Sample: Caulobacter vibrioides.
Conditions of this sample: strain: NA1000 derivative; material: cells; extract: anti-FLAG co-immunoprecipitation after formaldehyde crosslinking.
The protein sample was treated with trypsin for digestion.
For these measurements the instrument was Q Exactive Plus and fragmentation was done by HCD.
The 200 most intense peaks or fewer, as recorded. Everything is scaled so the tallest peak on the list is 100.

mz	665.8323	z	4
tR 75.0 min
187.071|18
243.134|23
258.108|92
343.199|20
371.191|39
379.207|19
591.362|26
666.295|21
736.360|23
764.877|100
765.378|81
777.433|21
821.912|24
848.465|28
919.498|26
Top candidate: ADAIIEGWYLGQETGHAAADVLFGR
Confidence in the match: fairly confident
Could also be: none
Modifications: none
Formula: C120H178N32O37
Mass error: -1.1 ppm
Cleavages seen: 10 of 24
Protein: beta-glucosidase (CCNA_03149, A0A0H3CBJ4)
Protein positions: 616-640
Species: Caulobacter vibrioides
Observed mass: 2659.300 Da
Peak assignments:
b2+	187.071
internal-IE	243.134
b3+	258.108
a4+	343.199
b4+	371.191
y3+	379.207
y5+	591.362
y14++	736.360
y15++	764.877
y15++ isotope	765.378
y7+	777.433
y8+	848.465
y9+	919.498